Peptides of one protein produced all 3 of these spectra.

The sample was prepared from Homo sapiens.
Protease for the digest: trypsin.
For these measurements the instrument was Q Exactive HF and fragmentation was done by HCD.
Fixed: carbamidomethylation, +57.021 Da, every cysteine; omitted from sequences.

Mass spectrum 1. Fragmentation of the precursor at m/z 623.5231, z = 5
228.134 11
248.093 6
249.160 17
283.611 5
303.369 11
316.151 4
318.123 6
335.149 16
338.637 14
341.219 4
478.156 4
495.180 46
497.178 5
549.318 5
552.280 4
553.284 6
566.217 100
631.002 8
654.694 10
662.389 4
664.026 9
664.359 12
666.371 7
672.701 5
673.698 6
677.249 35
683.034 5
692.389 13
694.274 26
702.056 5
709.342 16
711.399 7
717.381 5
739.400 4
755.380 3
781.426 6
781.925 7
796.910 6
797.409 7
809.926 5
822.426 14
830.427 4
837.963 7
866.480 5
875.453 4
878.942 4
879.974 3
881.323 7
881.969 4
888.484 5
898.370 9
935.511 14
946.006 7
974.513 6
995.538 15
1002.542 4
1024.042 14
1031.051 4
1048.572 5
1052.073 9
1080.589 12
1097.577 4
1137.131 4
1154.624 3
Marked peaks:
* 335.149 = y2 +CR
* 495.180 = y3 +C
* 248.093 = y3^2+
* 566.217 = y4 +A
* 283.611 = y4^2+
* 694.274 = y5 +Q
* 898.370 = y7 +GF
* 1097.577 = y18^2+
* 228.134 = b3 +AGV
* 341.219 = b4 +L
* 549.318 = b6 +AH
* 662.389 = b7 +L
* 717.381 = b13^2+
* 781.426 = b14^2+ +K
* 837.963 = b15^2+ +I
* 888.484 = b16^2+ +T
* 946.006 = b17^2+ +D
* 631.002 = b17^3+
* 995.538 = b18^2+ +V
* 664.026 = b18^3+
* 1052.073 = b19^2+ +I
* 739.400 = b20^3+ +I
* 1137.131 = b21^2+ +G
* 318.123 = y2-17
* 478.156 = y3-17
* 677.249 = y5-17
* 881.323 = y7-17
* 1024.042 = y17-18^2+
* 879.974 = b16-17^2+
* 316.151 = internal-TDV
* 664.359 = b18^3+ isotope
* 781.925 = b14^2+ isotope
Best candidate: AGVLAHLEEERDLKITDVIIGFQACCR
Confidence: secure

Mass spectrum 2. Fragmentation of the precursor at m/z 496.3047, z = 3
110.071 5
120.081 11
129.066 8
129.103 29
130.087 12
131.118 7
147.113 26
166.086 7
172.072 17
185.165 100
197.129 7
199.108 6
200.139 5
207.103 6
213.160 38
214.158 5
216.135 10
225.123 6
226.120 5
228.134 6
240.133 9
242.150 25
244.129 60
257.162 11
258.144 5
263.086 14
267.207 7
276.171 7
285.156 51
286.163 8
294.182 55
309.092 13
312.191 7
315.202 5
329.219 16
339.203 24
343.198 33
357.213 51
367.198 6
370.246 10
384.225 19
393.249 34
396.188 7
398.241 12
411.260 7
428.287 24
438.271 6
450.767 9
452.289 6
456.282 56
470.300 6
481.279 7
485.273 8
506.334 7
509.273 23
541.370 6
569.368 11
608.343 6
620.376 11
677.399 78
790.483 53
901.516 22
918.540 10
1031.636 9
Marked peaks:
* 147.113 = y1 +K
* 294.182 = y2 +F
* 393.249 = y3 +V
* 197.129 = y3^2+
* 506.334 = y4 +I
* 620.376 = y5 +N
* 677.399 = y6 +G
* 339.203 = y6^2+
* 790.483 = y7 +L
* 918.540 = y8 +Q
* 213.160 = b2 +VI
* 357.213 = b4 +SG
* 456.282 = b5 +V
* 569.368 = b6 +L
* 129.103 = y1-18
* 130.087 = y1-17
* 276.171 = y2-18
* 901.516 = y8-17
* 438.271 = b5-18
* 185.165 = a2
* 329.219 = a4
* 428.287 = a5
* 541.370 = a6
* 172.072 = internal-GN
* 200.139 = internal-NI-28
* 226.120 = internal-SGV-18
* 228.134 = internal-NI
* 240.133 = internal-ISG-18
* 242.150 = internal-LQ
* 244.129 = internal-SGV
* 258.144 = internal-ISG
* 285.156 = internal-LGN
* 384.225 = internal-GNIV
* 398.241 = internal-GVLQ
* 120.081 = imm F
Best candidate: VISGVLQLGNIVFK
Confidence: secure

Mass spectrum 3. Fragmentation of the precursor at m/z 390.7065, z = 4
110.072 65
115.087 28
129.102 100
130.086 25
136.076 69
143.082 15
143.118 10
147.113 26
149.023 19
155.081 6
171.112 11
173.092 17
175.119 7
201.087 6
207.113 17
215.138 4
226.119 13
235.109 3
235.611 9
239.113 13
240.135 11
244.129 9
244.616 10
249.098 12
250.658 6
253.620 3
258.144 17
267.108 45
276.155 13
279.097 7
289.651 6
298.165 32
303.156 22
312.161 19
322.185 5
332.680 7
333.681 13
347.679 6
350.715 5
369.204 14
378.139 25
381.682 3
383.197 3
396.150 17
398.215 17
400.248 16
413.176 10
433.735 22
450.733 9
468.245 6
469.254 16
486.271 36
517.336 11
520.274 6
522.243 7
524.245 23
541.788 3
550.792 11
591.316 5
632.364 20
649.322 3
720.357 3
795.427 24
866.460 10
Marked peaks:
* 147.113 = y1 +K
* 276.155 = y2 +E
* 517.336 = y4 +KL
* 632.364 = y5 +D
* 795.427 = y6 +Y
* 398.215 = y6^2+
* 866.460 = y7 +A
* 433.735 = y7^2+
* 469.254 = y8^2+ +A
* 267.108 = b2 +HE
* 396.150 = b3 +E
* 524.245 = b4 +K
* 312.161 = b5^2+ +V
* 347.679 = b6^2+ +A
* 383.197 = b7^2+ +A
* 522.243 = b9^2+ +YD
* 129.102 = y1-18
* 130.086 = y1-17
* 258.144 = y2-18
* 250.658 = y4-17^2+
* 249.098 = b2-18
* 378.139 = b3-18
* 253.620 = b4-18^2+
* 303.156 = b5-18^2+
* 239.113 = a2
* 115.087 = internal-AA-28
* 143.082 = internal-AA
* 143.118 = internal-VA-28
* 171.112 = internal-VA
* 207.113 = internal-AY-28
* 235.109 = internal-AY
* 244.129 = internal-DK
* 279.097 = internal-YD
* 520.274 = internal-YDKL
* 110.072 = imm H
* 136.076 = imm Y
Best candidate: HEEKVAAYDKLEK
Confidence: secure

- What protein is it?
  Myosin-9 (MYH9, P35579).